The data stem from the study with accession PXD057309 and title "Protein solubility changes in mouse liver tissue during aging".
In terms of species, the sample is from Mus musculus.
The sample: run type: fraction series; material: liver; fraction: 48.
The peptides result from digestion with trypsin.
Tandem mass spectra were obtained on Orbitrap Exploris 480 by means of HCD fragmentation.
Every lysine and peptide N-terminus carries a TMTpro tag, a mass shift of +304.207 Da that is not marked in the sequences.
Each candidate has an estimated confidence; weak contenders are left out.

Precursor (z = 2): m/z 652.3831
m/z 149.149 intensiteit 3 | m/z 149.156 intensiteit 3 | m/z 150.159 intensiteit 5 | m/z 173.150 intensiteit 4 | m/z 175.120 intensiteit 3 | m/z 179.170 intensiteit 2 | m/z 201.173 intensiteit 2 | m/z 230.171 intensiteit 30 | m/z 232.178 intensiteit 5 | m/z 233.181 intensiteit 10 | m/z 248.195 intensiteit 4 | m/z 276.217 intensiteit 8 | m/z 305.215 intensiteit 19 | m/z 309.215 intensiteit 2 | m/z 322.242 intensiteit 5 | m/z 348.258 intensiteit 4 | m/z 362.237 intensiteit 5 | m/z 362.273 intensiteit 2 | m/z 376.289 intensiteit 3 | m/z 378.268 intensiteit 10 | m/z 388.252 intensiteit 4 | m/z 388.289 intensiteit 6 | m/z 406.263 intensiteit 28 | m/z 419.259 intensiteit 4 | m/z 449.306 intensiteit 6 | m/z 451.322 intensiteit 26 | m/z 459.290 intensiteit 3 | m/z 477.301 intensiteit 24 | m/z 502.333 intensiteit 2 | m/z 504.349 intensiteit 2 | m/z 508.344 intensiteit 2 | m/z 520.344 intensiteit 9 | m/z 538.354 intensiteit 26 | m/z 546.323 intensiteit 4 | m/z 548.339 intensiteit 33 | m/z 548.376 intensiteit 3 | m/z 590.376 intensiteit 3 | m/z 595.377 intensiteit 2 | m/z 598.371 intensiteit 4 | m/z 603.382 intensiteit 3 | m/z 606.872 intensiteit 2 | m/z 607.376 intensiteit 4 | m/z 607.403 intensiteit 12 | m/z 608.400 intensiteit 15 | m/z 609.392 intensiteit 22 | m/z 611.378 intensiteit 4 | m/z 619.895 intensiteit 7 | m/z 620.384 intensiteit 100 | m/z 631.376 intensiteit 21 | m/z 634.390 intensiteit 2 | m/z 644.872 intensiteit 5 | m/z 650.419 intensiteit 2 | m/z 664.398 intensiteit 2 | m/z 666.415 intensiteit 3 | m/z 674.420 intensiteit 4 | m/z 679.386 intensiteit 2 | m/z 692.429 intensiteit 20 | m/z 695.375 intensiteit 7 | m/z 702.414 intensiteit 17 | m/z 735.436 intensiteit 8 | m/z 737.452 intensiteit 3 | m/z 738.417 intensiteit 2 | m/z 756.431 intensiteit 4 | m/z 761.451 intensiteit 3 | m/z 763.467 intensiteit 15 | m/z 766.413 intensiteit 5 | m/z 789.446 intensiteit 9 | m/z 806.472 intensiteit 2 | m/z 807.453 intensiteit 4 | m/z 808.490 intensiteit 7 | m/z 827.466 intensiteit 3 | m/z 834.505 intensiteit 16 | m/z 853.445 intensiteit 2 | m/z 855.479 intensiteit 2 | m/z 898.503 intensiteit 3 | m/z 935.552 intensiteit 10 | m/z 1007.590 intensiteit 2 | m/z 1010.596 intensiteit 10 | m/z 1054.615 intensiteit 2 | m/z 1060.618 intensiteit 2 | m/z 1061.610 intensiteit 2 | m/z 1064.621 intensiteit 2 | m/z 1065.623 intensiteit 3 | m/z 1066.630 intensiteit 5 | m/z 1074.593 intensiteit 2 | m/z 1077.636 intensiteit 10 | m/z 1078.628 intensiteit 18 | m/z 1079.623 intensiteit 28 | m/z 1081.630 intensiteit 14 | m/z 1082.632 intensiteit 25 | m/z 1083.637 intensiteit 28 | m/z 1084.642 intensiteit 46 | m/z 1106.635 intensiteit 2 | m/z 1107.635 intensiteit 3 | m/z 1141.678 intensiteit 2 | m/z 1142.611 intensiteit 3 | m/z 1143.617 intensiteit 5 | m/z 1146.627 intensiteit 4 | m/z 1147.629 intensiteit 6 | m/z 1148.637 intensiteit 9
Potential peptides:
1. TAAM(+15.99)ASK | 99%
Modifications: oxidation on M4
Share of listed intensity explained: 47%
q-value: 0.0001
Protein match: UDP-glucuronosyltransferase 3A1 (Ugt3a1, Q3UP75)
Species: Mus musculus
Neutral mass: 1302.752 Da
Peak identities: 620.38: prec-CH4SO++ | 548.34: b3 | 406.26: b1 | 451.32: y1 | 538.35: y2 | 477.30: b2 | 609.39: y3 | 631.38: b4-CH4SO | 692.43: y4-CH4SO | 305.22: cleaved tag | 702.41: b5-CH4SO | 834.51: y6-CH4SO | 763.47: y5-CH4SO | 378.27: a1 | 789.45: b6-CH4SO | 520.34: a3 | 695.38: b4 | 449.31: a2 | 766.41: b5 | 756.43: y4 | 459.29: b2-H2O | 827.47: y5 | 898.50: y6 | 853.45: b6 | 738.42: y4-H2O